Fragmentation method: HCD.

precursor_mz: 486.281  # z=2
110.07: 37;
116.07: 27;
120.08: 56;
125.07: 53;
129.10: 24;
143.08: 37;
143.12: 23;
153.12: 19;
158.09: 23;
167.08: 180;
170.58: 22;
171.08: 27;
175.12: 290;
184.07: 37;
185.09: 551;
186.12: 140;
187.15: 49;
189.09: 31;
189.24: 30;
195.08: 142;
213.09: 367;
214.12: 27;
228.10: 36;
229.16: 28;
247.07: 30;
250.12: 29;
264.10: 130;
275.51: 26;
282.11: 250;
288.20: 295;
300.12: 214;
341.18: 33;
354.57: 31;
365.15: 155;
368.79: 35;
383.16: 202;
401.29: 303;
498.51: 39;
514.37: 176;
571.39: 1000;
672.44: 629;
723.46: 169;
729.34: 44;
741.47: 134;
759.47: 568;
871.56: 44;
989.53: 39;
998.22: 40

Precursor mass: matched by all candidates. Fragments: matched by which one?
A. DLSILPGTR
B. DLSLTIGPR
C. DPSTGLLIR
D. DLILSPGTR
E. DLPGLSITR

C
b and y ions matched to peaks: 1 for A, 1 for B, 9 for C, 1 for D and 1 for E.

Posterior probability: 99%
Peak assignments: 175.12 is y1 | 288.20 is y2 | 401.29 is y3 | 514.37 is y4 | 571.39 is y5 | 672.44 is y6 | 759.47 is y7 | 213.09 is b2 | 300.12 is b3 | 158.09 is y1-NH3 | 741.47 is y7-H2O | 195.08 is b2-H2O | 282.11 is b3-H2O | 383.16 is b4-H2O | 185.09 is a2 | 171.08 is ST-H2O internal | 189.09 is ST internal